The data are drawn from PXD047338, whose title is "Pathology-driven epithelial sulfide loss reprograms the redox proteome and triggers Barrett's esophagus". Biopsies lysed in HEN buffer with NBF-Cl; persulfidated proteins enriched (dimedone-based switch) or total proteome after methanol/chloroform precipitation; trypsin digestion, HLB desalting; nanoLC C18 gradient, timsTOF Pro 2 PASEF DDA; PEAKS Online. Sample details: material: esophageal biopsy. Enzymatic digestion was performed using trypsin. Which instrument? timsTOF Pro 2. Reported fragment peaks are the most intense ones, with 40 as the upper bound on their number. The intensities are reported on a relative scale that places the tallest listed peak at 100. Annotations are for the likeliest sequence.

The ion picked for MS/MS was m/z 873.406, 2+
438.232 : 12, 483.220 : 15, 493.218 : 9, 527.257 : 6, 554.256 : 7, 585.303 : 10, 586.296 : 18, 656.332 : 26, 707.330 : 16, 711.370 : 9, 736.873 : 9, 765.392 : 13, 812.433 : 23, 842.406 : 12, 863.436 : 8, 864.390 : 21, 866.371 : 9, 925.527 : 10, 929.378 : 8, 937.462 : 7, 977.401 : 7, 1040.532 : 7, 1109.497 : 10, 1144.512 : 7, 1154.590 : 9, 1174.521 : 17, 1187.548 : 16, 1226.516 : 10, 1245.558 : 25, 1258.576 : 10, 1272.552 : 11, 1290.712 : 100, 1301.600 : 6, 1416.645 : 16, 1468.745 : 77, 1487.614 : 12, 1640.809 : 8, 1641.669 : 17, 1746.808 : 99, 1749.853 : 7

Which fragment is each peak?
438.232 = y3 +YQK; 585.303 = y4 +F; 656.332 = y5 +A; 812.433 = y6 +K[Formyl]; 925.527 = y7 +I; 1040.532 = y8 +D; 1154.590 = y9 +N; 1301.600 = y10 +M[Oxidation]; 1416.645 = y11 +D; 864.390 = precursor-H2O 2+

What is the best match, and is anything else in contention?
1. SEIDM[Oxidation]NDIK[Formyl]AFYQK (confidence 0.90)

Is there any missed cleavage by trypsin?
No, none.